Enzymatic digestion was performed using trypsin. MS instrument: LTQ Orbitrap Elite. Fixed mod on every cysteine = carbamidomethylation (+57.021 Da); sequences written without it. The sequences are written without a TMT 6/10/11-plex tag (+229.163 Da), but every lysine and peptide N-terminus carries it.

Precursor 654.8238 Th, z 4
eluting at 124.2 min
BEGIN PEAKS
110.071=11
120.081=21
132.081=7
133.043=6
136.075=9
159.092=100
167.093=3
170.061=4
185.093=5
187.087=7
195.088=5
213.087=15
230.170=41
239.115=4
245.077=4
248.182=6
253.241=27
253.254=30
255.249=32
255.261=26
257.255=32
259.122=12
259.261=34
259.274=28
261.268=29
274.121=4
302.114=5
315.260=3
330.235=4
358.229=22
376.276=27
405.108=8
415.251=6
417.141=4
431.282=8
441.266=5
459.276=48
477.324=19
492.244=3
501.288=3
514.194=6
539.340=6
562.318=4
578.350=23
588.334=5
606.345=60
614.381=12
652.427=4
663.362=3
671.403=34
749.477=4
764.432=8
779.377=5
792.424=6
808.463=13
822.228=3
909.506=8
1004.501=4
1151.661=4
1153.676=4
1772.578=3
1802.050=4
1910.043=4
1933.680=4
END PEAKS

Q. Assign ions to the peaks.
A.
m/z 376.276: y1 +K
m/z 477.324: y2 +T
m/z 614.381: y3 +H
m/z 671.403: y4 +G
m/z 808.463: y5 +H
m/z 909.506: y6 +T
m/z 358.229: b1 +Q
m/z 459.276: b2 +T
m/z 606.345: b3 +F
m/z 792.424: b4 +W
m/z 1004.501: b6 +PD
m/z 441.266: b2-H2O
m/z 588.334: b3-H2O
m/z 330.235: a1
m/z 431.282: a2
m/z 578.350: a3
m/z 764.432: a4
m/z 167.093: int. HG-CO
m/z 185.093: int. PD-CO
m/z 195.088: int. HG
m/z 213.087: int. PD
m/z 239.115: int. TH
m/z 245.077: int. DE
m/z 274.121: int. CI
m/z 302.114: int. DW
m/z 405.108: int. DEC
m/z 417.141: int. DWD
m/z 514.194: int. PDWD
m/z 110.071: imm(H)
m/z 120.081: imm(F)
m/z 133.043: imm(C(cam))
m/z 159.092: imm(W)
m/z 230.170: intact tag

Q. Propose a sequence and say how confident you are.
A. QTFWPDWDECITHGHTK
Confidence: very strong